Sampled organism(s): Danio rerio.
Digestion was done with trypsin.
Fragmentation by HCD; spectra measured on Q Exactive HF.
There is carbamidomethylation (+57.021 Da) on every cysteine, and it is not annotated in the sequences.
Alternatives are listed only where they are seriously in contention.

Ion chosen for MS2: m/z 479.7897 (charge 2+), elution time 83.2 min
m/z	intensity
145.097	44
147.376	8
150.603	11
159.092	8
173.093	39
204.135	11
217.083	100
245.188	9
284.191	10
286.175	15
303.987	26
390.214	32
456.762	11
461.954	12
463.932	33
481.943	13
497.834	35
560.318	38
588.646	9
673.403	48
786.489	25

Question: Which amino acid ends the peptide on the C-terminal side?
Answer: Lysine, symbol K.

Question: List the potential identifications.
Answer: TAILGLWGK, firm, 99%

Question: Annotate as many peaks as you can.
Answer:
ion	m/z
y2	204.135
y3	390.214
y5	560.318
y6	673.403
y7	786.489
b2	173.093
b3	286.175
a2	145.097
imm(W)	159.092

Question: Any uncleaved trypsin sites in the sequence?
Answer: None.